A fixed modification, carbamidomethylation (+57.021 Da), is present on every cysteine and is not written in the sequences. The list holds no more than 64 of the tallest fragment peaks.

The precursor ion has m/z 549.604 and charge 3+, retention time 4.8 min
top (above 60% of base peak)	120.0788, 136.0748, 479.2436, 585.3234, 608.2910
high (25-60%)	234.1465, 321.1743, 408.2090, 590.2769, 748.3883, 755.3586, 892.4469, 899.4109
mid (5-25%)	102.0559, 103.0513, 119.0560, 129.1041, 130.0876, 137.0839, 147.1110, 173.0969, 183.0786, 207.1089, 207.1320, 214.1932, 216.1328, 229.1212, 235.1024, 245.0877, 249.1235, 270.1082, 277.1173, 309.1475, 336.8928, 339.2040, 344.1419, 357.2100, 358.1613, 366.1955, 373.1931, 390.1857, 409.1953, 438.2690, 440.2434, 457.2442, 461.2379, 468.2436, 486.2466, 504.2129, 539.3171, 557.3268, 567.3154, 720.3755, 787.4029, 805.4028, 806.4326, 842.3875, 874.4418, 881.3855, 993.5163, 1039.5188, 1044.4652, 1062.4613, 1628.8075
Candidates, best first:
#1 KLDEVYGSFEASSSK, probability 99%
Molecular formula: C72H111N17O27
Calculated mass: 1645.7835 Da
Order taken from the database: K1-D3
Matched peaks: imm E (102.0559), imm F (120.0788), y1-NH3 (130.0876), imm Y (136.0748), y1 (147.1110), a2 (214.1932), y2-H2O (216.1328), y2 (234.1465), int. FE-CO (249.1235), int. FE (277.1173), y3 (321.1743), b3-H2O (339.2040), int. DEV (344.1419), b3 (357.2100), int. LDE (358.1613), y4 (408.2090), y5-H2O (461.2379), b4-H2O (468.2436), y5 (479.2436), b4 (486.2466), a5 (557.3268), b5-H2O (567.3154), b5 (585.3234), y6-H2O (590.2769), y6 (608.2910), b6 (748.3883), y7 (755.3586), b7-H2O (787.4029), b7 (805.4028), y8 (842.3875), b8-H2O (874.4418), y9-H2O (881.3855), b8 (892.4469), y9 (899.4109), b9 (1039.5188), y10-H2O (1044.4652), y10 (1062.4613)

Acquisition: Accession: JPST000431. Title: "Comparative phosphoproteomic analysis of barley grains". Experimental condition: organism: Hordeum vulgare; material: seed embryo; extract: phosphopeptide enrichment (HAMMOC). Protein digestion was performed with trypsin. The experiment used TripleTOF 5600 as its mass spectrometer.